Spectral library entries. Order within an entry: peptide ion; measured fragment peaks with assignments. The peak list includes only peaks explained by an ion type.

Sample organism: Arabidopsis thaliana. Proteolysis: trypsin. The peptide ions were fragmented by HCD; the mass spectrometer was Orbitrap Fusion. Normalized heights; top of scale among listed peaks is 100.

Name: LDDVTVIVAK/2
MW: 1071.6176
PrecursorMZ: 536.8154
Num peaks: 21
84.082 20 K-NH3 immonium
86.097 100 L/I immonium
129.104 32 y1-H2O
130.088 22 y1-NH3
147.115 41 y1
200.141 7 y2-H2O
201.127 49 a2
218.154 14 y2
229.122 29 b2
314.214 11 internal TVI
317.224 20 y3
344.151 40 b3
413.281 9 y4-NH3
415.226 19 internal DVTV
430.310 15 y4
528.306 13 precursor-NH3++
630.428 52 y6
643.334 8 b6
729.500 13 y7
844.528 41 y8
959.557 36 y9
Estimated probability: 0.99

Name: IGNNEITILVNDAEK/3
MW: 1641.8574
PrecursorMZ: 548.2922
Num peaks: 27
147.112 8 y1
187.144 13 internal IT-CO
215.138 7 internal IT
230.076 9 internal ND
244.092 7 internal NE
258.144 7 y2-H2O
276.155 9 y2
301.114 10 internal NDA
329.145 7 internal VND
347.192 18 y3
415.157 9 internal GNNE
462.218 11 y4
511.214 15 b5-NH3
528.241 31 b5
559.232 7 y5-NH3
576.261 65 y5
624.298 7 b6-NH3
641.324 10 b6
675.329 100 y6
724.361 39 b7-H2O
742.372 13 b7
788.414 87 y7
837.445 9 b8-H2O
838.433 8 b8-NH3
855.457 8 b8
901.497 23 y8
1002.546 17 y9
Estimated probability: 0.99

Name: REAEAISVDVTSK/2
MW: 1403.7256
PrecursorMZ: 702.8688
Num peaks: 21
129.102 41 y1-H2O
130.086 24 y1-NH3
147.112 51 y1
216.134 25 y2-H2O
234.145 90 y2
302.134 23 internal SVD
335.193 75 y3
379.197 17 b7++
434.262 44 y4
486.234 18 b4
549.287 13 y5
557.268 17 b5
670.351 42 b6
694.360 98 precursor-NH3++
735.390 13 y7
757.379 15 b7
856.453 20 b8
971.480 100 b9
1070.547 22 b10
1171.598 13 b11
1241.611 12 b12-NH3
Estimated probability: 0.99

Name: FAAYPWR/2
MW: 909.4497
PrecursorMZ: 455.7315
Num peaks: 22
120.081 100 F immonium
136.076 10 Y immonium
158.092 2 y1-NH3
159.092 1 W immonium
175.119 15 y1
191.118 39 a2
207.113 5 internal AY-CO
219.113 34 b2
235.108 2 internal AY
256.144 3 internal PW-CO
284.140 6 internal PW
290.150 9 b3
311.160 1 y4++
344.172 4 y2-NH3
361.198 2 y2
440.241 1 y3-H2O
441.224 18 y3-NH3
458.251 36 y3
604.286 3 y4-NH3
621.314 17 y4
692.350 55 y5
763.387 24 y6
Estimated probability: 0.99

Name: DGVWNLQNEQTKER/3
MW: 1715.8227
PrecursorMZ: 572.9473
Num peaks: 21
159.091 97 W immonium
173.056 27 b2
175.119 44 y1
272.123 17 b3
301.130 35 internal WN
304.162 19 y2
452.724 15 y7++
507.751 26 y8-H2O++
508.247 54 y8-NH3++
516.758 16 y8++
533.307 31 y4
630.321 74 y10++
661.363 27 y5
714.849 47 y11-NH3++
723.364 71 y11++
790.404 26 y6
887.438 17 y7-NH3
904.454 100 y7
1015.482 26 y8-NH3
1032.514 39 y8
1145.588 29 y9
Estimated probability: 0.99

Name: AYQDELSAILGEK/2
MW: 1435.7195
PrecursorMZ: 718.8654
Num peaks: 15
101.071 25 Q immonium
136.075 55 Y immonium
147.113 17 y1
207.113 100 a2
235.108 36 b2
292.129 26 internal YQ
333.178 39 y3
446.262 44 y4
559.341 28 y5
592.810 53 y11-H2O++
630.388 36 y6
830.496 55 y8
959.550 24 y9
1074.571 98 y10
1202.624 37 y11
Estimated probability: 0.99